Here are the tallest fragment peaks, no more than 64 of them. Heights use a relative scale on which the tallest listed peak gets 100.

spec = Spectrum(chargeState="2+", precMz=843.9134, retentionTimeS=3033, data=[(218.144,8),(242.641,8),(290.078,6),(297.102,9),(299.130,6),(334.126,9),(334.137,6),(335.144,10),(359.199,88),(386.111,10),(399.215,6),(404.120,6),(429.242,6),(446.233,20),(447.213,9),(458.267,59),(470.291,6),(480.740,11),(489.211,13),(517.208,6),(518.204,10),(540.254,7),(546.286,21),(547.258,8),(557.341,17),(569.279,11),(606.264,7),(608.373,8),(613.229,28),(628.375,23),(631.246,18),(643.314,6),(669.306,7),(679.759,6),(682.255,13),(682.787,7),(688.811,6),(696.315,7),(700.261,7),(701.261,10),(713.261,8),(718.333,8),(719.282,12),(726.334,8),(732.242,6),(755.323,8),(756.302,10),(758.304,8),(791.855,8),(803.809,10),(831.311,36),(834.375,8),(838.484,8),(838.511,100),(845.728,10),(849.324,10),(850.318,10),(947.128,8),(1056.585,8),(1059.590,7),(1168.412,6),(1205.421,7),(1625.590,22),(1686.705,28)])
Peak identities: 290.078 b2 | 359.199 y3 | 386.111 b3-18 | 404.120 b3 | 458.267 y4 | 489.211 a4 | 517.208 b4 | 557.341 y5 | 613.229 b5-18 | 628.375 y6 | 631.246 b5 | 700.261 b6-18 | 701.261 b6-17 | 831.311 b7-18 | 838.511 y8 | 849.324 b7 | 1056.585 y10
Peptide call: EC(+57.02)NINSMPIAVVPSR (99%)
Mods: carbamidomethylation on C2
Monoisotopic mass: 1685.8229 Da
Intensity explained: 50%
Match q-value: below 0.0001
Order not fixed by the main ion series: E1-C2, S6-M7, P8-I9, P13-R15

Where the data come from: Proteins were cut into peptides with trypsin.